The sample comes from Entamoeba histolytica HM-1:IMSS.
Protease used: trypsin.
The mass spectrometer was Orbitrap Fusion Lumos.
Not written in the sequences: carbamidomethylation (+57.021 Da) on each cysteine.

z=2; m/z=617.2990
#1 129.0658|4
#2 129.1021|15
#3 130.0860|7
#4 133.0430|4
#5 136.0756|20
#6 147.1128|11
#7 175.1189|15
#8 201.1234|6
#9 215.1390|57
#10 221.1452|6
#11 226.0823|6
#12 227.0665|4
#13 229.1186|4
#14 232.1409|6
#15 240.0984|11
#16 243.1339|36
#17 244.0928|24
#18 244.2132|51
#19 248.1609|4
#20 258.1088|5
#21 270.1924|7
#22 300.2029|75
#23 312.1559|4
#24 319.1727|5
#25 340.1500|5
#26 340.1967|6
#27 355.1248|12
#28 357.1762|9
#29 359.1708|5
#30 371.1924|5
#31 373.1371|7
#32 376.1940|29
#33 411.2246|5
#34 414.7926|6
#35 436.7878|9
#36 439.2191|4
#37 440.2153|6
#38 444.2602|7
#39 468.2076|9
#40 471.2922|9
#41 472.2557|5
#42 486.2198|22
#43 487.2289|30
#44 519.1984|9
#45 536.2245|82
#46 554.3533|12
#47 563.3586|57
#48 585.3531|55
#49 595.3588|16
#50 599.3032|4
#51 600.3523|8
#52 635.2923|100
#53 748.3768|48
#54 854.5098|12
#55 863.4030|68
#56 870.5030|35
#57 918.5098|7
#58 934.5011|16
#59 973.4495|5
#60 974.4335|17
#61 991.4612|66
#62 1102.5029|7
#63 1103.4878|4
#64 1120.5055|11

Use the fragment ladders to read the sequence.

A neutral mass of 1232.583 Da follows from the precursor at m/z 617.2990 with charge 2+.

y series | from C-terminus | start H2O + H+ (19.018):
y1 175.1189: +156.1011 = R
y2 232.1409: +57.0220 = G
y3 319.1727: +87.0318 = S
y4 376.1940: +57.0213 = G
y5 536.2245: +160.0305 = C(+57.02)
y6 635.2923: +99.0678 = V
y7 748.3768: +113.0845 = L/I
y8 863.4030: +115.0262 = D
y9 991.4612: +128.0582 = Q
y10 1120.5055: +129.0443 = E
Whole peptide (MH+) minus the last y ion: 113.09 = L/I

b series, reading in from the N-terminus, initial value a proton (1.007):
b2 243.1339: +242.1266 = a gap, perhaps E + L/I, or K + N
b3 371.1924: +128.0585 = Q
b4 486.2198: +115.0274 = D
b5 599.3032: +113.0834 = L/I

The matching sequence is LEQDIVCGSGR, which has a calculated mass of 1232.582 Da. Caveat: nothing in these steps tells L from I.

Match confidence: very high, 99%
Marked peaks: 635.2923 y6 | 536.2245 y5 | 863.4030 y8 | 991.4612 y9 | 215.1390 a2 | 748.3768 y7 | 243.1339 b2 | 487.2289 y9-H2O++ | 376.1940 y4 | 244.0928 internal QD | 486.2198 b4 | 974.4335 y9-NH3 | 175.1189 y1 | 355.1248 internal EQD-H2O | 1120.5055 y10 | 240.0984 internal EQ-H2O | 357.1762 internal QDI | 519.1984 y5-NH3 | 468.2076 b4-H2O | 373.1371 internal EQD | 1102.5029 y10-H2O | 232.1409 y2 | 201.1234 internal DI-CO | 973.4495 y9-H2O | 359.1708 y4-NH3 | 258.1088 internal EQ | 319.1727 y3 | 371.1924 b3 | 1103.4878 y10-NH3 | 133.0430 immonium C(cam) | 599.3032 b5 | 229.1186 internal DI